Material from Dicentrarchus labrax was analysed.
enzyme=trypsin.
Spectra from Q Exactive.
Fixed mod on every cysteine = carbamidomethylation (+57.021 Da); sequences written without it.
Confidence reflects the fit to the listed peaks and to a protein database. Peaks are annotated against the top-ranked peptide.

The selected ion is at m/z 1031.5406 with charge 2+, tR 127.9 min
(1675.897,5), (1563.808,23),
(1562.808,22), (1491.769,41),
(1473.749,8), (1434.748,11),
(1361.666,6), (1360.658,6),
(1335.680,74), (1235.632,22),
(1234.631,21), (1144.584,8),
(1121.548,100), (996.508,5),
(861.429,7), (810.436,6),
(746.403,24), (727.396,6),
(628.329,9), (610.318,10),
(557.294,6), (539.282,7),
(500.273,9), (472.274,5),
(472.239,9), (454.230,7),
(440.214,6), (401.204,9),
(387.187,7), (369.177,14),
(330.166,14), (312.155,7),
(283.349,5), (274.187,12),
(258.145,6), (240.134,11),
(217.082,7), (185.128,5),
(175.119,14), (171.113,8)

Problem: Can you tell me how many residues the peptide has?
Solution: Residue count: 19.

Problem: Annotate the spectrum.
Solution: y1 +R = 175.119 | y2 +V = 274.187 | y6 = 746.403 | y7 +D = 861.429 | y9 +PY = 1121.548 | y10 +L = 1234.631 | y11 +T = 1335.680 | y12 +V = 1434.748 | y13 +G = 1491.769 | y14 +A = 1562.808 | y15 +L = 1675.897 | b2 +AV = 171.113 | b3 +S = 258.145 | b4 +E = 387.187 | b5 +L = 500.273 | b7 +AG = 628.329 | b8 +V = 727.396 | y13-H2O = 1473.749 | b3-H2O = 240.134 | b4-H2O = 369.177 | b7-H2O = 610.318 | b9-H2O = 810.436 | a5 = 472.274 | internal LA = 185.128 | internal SE = 217.082 | internal SEL-H2O = 312.155 | internal SEL = 330.166 | internal SELA = 401.204 | y10 iso1 = 1235.632 | y14 iso1 = 1563.808

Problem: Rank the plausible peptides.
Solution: AVSELAGVTLPYDTLEEVR
Certainty: very strong
Close rivals: n/a

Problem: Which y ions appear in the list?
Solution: y1, y2, y6, y7, y9, y10, y11, y12, y13, y14 and y15.

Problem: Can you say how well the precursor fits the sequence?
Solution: Calculated m/z: 1031.5388; error: +1.8 ppm.

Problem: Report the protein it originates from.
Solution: NADH-ubiquinone oxidoreductase 75 kDa subunit, mitochondrial (A0A8C4P134), residues 643 to 661; number of other genes with the same peptide: 1.

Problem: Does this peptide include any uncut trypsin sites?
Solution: No.